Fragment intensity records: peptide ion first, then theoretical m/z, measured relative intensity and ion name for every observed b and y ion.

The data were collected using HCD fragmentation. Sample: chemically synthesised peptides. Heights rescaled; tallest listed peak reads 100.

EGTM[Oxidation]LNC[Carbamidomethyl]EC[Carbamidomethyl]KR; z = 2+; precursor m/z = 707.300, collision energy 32
175.119 26 y1
288.119 11 b3
303.214 9 y2
433.684 5 y6^2
435.154 6 b4
463.245 20 y3
490.226 8 y7^2
563.744 21 y8^2
592.287 20 y4
614.268 16 y9^2
642.778 16 y10^2
752.318 42 y5
866.361 100 y6
979.445 57 y7
1126.480 9 y8

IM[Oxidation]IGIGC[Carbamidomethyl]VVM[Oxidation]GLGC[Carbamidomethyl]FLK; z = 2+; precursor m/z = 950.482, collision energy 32
147.113 12 y1
260.197 10 y2
261.127 100 b2
374.211 20 b3
407.265 10 y3
431.232 52 b4
544.316 9 b5
567.296 8 y4
601.338 5 b6
624.317 30 y5
737.401 7 y6
761.368 2 b7
763.880 5 y14^2
794.423 24 y7
820.422 4 y15^2
860.437 4 b8
941.458 22 y8
1040.527 19 y9
1139.595 9 y10
1299.626 9 y11
1356.647 37 y12
1469.731 7 y13
1526.753 16 y14
1639.837 9 y15

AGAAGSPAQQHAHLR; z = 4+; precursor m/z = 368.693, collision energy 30
129.066 55 b2
175.119 79 y1
200.103 47 b3
288.203 13 y2
297.163 15 y7^3
317.183 20 y5^2
353.193 64 y9^3
425.262 43 y3
445.241 18 y7^2
480.760 74 y8^2
496.299 67 y4
529.286 100 y9^2
572.802 13 y10^2
633.358 45 y5
761.417 34 y6
889.475 16 y7

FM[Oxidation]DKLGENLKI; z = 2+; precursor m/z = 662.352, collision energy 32
132.102 4 y1
260.197 100 y2
295.111 28 b2
373.281 4 y3
410.138 22 b3
476.216 16 b8^2
487.324 11 y4
515.301 6 y9^2
532.758 4 b9^2
538.233 15 b4
588.818 16 y10^2
596.805 8 b10^2
616.366 6 y5
651.317 26 b5
673.388 36 y6
708.339 7 b6
786.472 27 y7
837.381 19 b7
914.567 16 y8
951.424 44 b8
1029.594 58 y9
1064.508 45 b9
1176.629 4 y10

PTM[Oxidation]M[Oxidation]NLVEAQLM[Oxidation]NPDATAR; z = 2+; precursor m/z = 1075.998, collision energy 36
175.119 25 y1
199.108 9 b2
246.156 12 y2
346.143 24 b3
347.204 11 y3
418.241 100 y4
493.179 11 b4
533.268 6 y5
607.221 18 b5
630.321 58 y6
720.305 13 b6
744.363 32 y7
819.374 3 b7
891.399 13 y8
1004.483 13 y9
1132.542 13 y10
1203.579 18 y11
1332.621 30 y12
1431.690 16 y13
1544.774 4 y14

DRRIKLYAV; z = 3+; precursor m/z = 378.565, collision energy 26
118.086 27 y1
189.123 8 y2
214.622 1 b3^2
335.211 3 b5^2
391.753 6 b6^2
428.236 1 b3
473.285 33 b7^2
508.804 100 b8^2
541.320 1 b4
782.500 1 b6

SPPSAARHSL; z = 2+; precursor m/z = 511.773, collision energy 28
110.071 1 imm(H)
132.102 1 y1
185.092 30 b2
219.134 2 y2
282.145 3 b3
356.193 1 y3
369.177 1 b4
371.204 1 y7^2
402.709 3 b8^2
419.730 27 y8^2
440.214 1 b5
446.225 5 b9^2
468.257 46 y9^2
511.251 1 b6
583.331 5 y5
654.368 5 y6
667.352 1 b7
741.400 13 y7
804.411 2 b8
838.453 100 y8
935.506 1 y9

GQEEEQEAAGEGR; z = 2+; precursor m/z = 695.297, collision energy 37
175.119 14 y1
186.087 98 b2
232.140 60 y2
315.130 33 b3
361.183 8 y3
418.204 59 y4
444.173 9 b4
489.242 63 y5
560.279 100 y6
689.321 76 y7
817.380 67 y8
946.422 73 y9
1075.465 55 y10
1204.508 55 y11

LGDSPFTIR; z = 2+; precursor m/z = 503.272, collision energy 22
171.113 43 b2
175.119 10 y1
286.140 33 b3
288.203 6 y2
317.190 17 y5^2
360.706 8 y6^2
373.172 49 b4
389.251 9 y3
418.219 3 y7^2
446.730 1 y8^2
470.225 3 b5
536.319 10 y4
617.293 3 b6
633.372 100 y5
718.341 1 b7
720.404 32 y6
831.425 2 b8
835.431 42 y7
892.452 53 y8

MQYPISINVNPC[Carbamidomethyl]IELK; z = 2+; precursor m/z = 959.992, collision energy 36
147.113 7 y1
260.106 100 b2
260.197 8 y2
389.239 9 y3
423.170 15 b3
502.324 9 y4
520.222 1 b4
662.354 5 y5
759.407 77 y6
873.450 29 y7
972.518 9 y8
1086.561 20 y9
1199.645 7 y10
1286.677 18 y11
1399.761 4 y12
1496.814 8 y13

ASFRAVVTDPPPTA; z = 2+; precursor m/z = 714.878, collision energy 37
191.103 7 y2
288.155 26 y3
366.214 3 b7^2
385.208 74 y4
462.246 11 b4
482.261 31 y5
522.777 3 b10^2
533.283 4 b5
571.304 4 b11^2
632.352 13 b6
731.420 10 b7
832.468 7 b8
947.495 100 b9
1044.547 8 b10

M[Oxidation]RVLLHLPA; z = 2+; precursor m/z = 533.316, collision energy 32
187.108 100 y2
258.652 1 b4^2
300.192 7 y3
304.144 1 b2
315.194 1 b5^2
383.723 67 b6^2
403.212 1 b3
437.251 1 y4
440.265 13 b7^2
488.792 1 b8^2
516.296 2 b4
550.335 1 y5
629.380 37 b5
766.439 25 b6
879.523 41 b7

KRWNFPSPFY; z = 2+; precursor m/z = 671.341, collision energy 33
182.081 17 y1
285.203 12 b2
329.150 32 y2
366.701 6 b5^2
415.227 20 b6^2
426.202 87 y3
458.743 20 b7^2
471.283 2 b3
507.269 34 b8^2
513.234 13 y4
580.804 22 b9^2
585.326 16 b4
610.287 15 y5
732.394 57 b5
757.356 5 y6
829.447 24 b6
916.479 100 b7
1160.600 12 b9

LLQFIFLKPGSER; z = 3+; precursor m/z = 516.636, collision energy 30
175.119 6 y1
227.175 28 b2
273.138 7 y5^2
337.185 5 y6^2
355.234 8 b3
393.727 3 y7^2
448.215 2 y4
467.261 28 y8^2
502.302 5 b4
523.803 23 y9^2
545.268 46 y5
597.338 52 y10^2
661.367 100 y11^2
673.363 11 y6
717.909 37 y12^2
762.455 3 b6
786.447 8 y7
933.515 14 y8
1046.599 4 y9
1193.668 2 y10